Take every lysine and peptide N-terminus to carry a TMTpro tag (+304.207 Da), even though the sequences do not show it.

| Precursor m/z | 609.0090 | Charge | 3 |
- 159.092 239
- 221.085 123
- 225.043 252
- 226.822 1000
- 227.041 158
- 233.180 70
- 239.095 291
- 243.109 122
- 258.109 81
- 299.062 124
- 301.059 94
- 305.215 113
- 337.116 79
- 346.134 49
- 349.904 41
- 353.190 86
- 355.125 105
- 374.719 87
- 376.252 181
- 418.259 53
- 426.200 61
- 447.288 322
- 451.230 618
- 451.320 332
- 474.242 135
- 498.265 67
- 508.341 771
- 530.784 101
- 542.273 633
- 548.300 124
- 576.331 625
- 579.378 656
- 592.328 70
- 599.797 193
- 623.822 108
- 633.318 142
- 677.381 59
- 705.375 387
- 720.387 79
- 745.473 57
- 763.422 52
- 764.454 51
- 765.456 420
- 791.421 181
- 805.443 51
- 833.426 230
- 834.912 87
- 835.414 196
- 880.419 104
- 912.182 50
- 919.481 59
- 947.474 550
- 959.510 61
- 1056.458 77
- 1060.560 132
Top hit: AAEEQNIWAGK (confident)
Modifications: only the fixed ones | Calculated monoisotopic mass: 1824.0027 Da | Mass error: +1.4 ppm | Matched intensity: 54% | From protein: LysR-family regulatory protein (Bd1127, Q6MNV3) | Precursor neutral mass: 1824.005 Da
Peak assignments:
- 159.092 239 W immonium
- 221.085 123 unknown
- 225.043 252 unknown
- 226.822 1000 unknown
- 227.041 158 unknown
- 233.180 70 unknown
- 239.095 291 unknown
- 243.109 122 internal-QN
- 258.109 81 internal-EQ
- 299.062 124 unknown
- 301.059 94 unknown
- 305.215 113 tag ion
- 337.116 79 unknown
- 346.134 49 unknown
- 349.904 41 unknown
- 353.190 86 unknown
- 355.125 105 unknown
- 374.719 87 y4-NH3^2+
- 376.252 181 b1
- 418.259 53 unknown
- 426.200 61 unknown
- 447.288 322 b2
- 451.230 618 unknown
- 451.320 332 y1
- 474.242 135 unknown
- 498.265 67 unknown
- 508.341 771 y2
- 530.784 101 unknown
- 542.273 633 internal-QNIW
- 548.300 124 unknown
- 576.331 625 b3
- 579.378 656 y3
- 592.328 70 unknown
- 599.797 193 unknown
- 623.822 108 unknown
- 633.318 142 unknown
- 677.381 59 a4
- 705.375 387 b4
- 720.387 79 unknown
- 745.473 57 unknown
- 763.422 52 unknown
- 764.454 51 unknown
- 765.456 420 y4
- 791.421 181 unknown
- 805.443 51 a5
- 833.426 230 b5
- 834.912 87 unknown
- 835.414 196 unknown
- 880.419 104 unknown
- 912.182 50 unknown
- 919.481 59 a6
- 947.474 550 b6
- 959.510 61 unknown
- 1056.458 77 unknown
- 1060.560 132 b7

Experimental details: Source species: Bdellovibrio bacteriovorus HD100. Sample conditions: strain: HD100 and K-12 MG1655; material: cell pellet; genotype: wild type; medium: Ca/HEPES buffer. Proteins were proteolysed with trypsin. The data come from Orbitrap Fusion Lumos.